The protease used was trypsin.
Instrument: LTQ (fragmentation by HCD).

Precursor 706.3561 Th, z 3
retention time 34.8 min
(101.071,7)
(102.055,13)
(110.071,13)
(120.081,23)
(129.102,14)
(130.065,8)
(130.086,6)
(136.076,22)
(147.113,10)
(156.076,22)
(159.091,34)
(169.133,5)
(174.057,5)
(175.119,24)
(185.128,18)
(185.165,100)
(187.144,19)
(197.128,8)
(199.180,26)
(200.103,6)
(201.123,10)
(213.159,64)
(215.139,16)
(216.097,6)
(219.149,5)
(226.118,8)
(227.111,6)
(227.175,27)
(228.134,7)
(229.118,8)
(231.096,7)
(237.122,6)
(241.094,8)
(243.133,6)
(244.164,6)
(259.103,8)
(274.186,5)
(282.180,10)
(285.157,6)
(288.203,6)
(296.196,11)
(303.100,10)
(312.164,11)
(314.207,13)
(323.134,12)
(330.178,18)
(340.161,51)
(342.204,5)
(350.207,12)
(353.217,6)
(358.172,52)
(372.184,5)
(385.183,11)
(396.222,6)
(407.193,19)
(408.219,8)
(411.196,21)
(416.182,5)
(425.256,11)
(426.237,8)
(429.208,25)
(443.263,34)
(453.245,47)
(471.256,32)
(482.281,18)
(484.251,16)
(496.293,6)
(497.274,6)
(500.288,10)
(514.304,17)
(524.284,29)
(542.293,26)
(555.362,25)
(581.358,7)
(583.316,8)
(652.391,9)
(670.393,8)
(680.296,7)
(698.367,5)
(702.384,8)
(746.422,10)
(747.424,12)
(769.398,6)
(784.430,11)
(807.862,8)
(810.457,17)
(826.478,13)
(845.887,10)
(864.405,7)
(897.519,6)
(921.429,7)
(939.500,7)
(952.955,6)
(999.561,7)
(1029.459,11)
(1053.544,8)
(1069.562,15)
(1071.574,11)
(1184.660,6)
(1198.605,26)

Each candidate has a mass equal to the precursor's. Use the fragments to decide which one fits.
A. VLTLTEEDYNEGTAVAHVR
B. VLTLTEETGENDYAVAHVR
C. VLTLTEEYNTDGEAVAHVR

Choose A, VLTLTEEDYNEGTAVAHVR.

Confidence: 0.99
Identified fragments:
* 102.06 = E immonium
* 110.07 = H immonium
* 136.08 = Y immonium
* 175.12 = y1
* 185.17 = a2
* 213.16 = b2
* 274.19 = y2
* 296.20 = b3-H2O
* 314.21 = b3
* 482.28 = y4
* 652.39 = y6
* 810.46 = y8
* 845.89 = y15²⁺
* 939.50 = y9
* 952.96 = y17²⁺
* 1053.54 = y10
* 1198.61 = y11-H2O